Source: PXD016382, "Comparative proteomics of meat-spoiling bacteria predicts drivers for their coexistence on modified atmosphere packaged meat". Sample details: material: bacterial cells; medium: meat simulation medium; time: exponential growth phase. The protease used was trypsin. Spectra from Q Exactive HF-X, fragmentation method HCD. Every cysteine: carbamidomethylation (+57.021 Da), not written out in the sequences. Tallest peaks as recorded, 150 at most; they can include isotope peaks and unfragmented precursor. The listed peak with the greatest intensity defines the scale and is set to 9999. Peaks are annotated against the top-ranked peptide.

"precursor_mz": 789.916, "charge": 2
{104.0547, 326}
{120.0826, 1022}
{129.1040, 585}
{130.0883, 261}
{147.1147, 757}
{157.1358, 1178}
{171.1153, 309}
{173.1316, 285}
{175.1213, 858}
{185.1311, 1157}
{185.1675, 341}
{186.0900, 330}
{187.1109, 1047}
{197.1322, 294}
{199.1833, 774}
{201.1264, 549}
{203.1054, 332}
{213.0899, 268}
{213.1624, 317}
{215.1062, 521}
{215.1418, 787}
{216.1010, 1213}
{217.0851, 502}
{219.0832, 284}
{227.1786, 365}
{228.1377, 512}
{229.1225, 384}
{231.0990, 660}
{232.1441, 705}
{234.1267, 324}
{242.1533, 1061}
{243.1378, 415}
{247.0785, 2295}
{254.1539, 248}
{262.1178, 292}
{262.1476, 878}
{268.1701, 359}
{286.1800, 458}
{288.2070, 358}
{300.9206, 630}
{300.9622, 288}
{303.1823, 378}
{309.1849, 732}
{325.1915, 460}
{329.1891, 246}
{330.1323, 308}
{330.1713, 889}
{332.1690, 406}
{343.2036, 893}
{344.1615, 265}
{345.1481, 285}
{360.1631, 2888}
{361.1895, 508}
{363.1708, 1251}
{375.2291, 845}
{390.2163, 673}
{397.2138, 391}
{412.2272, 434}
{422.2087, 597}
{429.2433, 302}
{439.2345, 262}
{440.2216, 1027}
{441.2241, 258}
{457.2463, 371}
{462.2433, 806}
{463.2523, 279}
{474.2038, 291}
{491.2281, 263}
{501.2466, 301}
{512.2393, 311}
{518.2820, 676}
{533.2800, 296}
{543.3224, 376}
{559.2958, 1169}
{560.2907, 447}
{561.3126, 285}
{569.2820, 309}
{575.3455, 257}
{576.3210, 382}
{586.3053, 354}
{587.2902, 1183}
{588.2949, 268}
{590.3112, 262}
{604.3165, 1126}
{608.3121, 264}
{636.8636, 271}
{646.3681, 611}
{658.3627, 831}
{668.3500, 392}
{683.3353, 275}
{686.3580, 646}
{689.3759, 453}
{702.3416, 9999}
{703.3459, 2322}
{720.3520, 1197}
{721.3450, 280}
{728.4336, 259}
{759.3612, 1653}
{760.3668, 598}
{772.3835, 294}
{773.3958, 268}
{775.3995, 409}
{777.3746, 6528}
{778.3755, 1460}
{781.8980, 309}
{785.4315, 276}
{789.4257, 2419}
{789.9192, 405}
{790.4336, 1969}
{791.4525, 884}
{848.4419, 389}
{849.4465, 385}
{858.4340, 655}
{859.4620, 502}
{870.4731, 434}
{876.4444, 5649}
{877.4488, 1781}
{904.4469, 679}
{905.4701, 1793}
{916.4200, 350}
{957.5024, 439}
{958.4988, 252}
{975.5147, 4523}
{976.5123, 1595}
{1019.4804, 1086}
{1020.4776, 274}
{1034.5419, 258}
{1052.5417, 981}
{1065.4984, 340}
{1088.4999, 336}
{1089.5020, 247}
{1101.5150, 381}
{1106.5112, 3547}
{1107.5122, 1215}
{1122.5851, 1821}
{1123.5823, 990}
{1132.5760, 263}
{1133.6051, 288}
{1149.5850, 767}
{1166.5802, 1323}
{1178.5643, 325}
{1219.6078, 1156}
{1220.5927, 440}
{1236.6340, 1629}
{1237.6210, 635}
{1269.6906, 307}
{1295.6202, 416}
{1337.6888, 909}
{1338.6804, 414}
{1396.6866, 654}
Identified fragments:
ion	m/z
y(1) +R	175.12
y(2) +G	232.14
y(3) +A	303.18
y(4) +S	390.22
y(6) +W[Oxidation]Q	720.35
y(7) +G	777.37
y(8) +V	876.44
y(9) +V	975.51
y(10) +F	1122.59
y(11) +N	1236.63
y(12) +T	1337.69
b(3) +AGI	242.15
b(4) +T	343.20
b(5) +N	457.25
b(6) +F	604.32
y(5)-NH3	501.25
y(6)-H2O	702.34
y(7)-H2O	759.36
y(8)-H2O	858.43
y(9)-H2O	957.50
y(11)-NH3	1219.61
b(4)-H2O	325.19
b(5)-H2O	439.23
b(5)-NH3	440.22
b(6)-H2O	586.31
b(6)-NH3	587.29
b(7)-NH3	686.36
b(8)-NH3	785.43
a(6)	576.32
precursor^2+	789.92
int(GI)	171.12
int(IT-H2O)	197.13
int(IT)	215.14
int(TN)	216.10
int(ITN)	329.19
int(QSAG)	344.16
int(NFV)	361.19
int(TNF)	363.17
int(TNFV)	462.24
Imm-F	120.08
b(5)-NH3 isotope	441.22
b(6)-NH3 isotope	588.29
y(6)-H2O isotope	703.35
y(7)-H2O isotope	760.37
y(7) isotope	778.38
y(8) isotope	877.45
y(9)-H2O isotope	958.50
y(9) isotope	976.51
y(10) isotope	1123.58
Top candidate: AGITNFVVGW[Oxidation]QSAGR - moderate